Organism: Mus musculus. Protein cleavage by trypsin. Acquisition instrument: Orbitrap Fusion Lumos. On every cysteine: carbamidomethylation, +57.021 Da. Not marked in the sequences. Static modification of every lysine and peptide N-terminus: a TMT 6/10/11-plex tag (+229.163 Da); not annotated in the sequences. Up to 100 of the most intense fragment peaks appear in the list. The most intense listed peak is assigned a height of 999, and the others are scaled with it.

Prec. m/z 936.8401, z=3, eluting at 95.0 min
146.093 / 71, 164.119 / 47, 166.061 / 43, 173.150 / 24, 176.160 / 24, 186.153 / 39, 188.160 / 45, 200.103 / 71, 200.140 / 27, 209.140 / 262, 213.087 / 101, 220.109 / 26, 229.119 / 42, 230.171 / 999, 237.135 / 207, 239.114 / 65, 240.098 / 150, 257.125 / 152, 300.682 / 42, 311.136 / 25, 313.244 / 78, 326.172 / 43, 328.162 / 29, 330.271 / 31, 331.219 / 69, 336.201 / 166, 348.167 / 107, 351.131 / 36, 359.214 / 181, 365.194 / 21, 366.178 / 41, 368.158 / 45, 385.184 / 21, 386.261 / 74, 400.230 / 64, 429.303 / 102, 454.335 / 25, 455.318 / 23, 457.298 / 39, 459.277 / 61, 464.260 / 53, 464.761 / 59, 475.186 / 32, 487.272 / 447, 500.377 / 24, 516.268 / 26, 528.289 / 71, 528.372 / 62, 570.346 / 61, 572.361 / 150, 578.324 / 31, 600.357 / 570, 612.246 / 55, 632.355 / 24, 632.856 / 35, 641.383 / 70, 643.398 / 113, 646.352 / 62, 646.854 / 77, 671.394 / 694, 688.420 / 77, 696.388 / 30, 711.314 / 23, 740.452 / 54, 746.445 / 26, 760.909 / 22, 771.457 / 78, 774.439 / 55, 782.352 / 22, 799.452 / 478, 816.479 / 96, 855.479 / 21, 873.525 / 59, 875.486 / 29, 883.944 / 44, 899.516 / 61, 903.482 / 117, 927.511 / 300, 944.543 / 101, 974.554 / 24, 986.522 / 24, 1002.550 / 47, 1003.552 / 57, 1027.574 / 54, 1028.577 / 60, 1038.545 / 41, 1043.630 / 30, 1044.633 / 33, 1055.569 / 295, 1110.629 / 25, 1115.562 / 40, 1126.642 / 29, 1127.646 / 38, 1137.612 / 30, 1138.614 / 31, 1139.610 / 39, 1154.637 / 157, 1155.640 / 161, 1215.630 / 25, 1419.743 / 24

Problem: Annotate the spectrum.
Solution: 516.268 -> y5 | 873.525 -> y6 +K | 1043.630 -> y8 +VA | 359.214 -> b1 +E | 487.272 -> b2 +Q | 600.357 -> b3 +L | 671.394 -> b4 +A | 799.452 -> b5 +Q | 927.511 -> b6 +Q | 1055.569 -> b7 +Q | 1154.637 -> b8 +V | 646.352 -> b9^2 +H | 1038.545 -> b7-NH3 | 1137.612 -> b8-NH3 | 1138.614 -> b16-NH3^2 | 331.219 -> a1 | 459.277 -> a2 | 572.361 -> a3 | 643.398 -> a4 | 771.457 -> a5 | 899.516 -> a6 | 1027.574 -> a7 | 1126.642 -> a8 | 200.103 -> internal-AQ | 209.140 -> internal-VH-CO | 213.087 -> internal-PD | 229.119 -> internal-VE | 237.135 -> internal-VH | 257.125 -> internal-QQ | 326.172 -> internal-PDL | 328.162 -> internal-AQQ | 336.201 -> internal-VHV | 348.167 -> internal-HVE-H2O | 365.194 -> internal-QVH | 366.178 -> internal-HVE | 385.184 -> internal-QQQ | 429.303 -> internal-AK | 455.318 -> internal-KP | 464.260 -> internal-QVHV | 475.186 -> internal-VEMD | 528.372 -> internal-VAK | 570.346 -> internal-KPD | 641.383 -> internal-AKPD | 230.171 -> intact tag | 646.854 -> b9^2 M+1 | 1028.577 -> a7 M+1 | 1044.633 -> y8 M+1 | 1127.646 -> a8 M+1 | 1155.640 -> b8 M+1

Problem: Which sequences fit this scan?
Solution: EQLAQQQVHVEMDVAKPDLTA
Reliability: almost certain
Other contenders: nothing close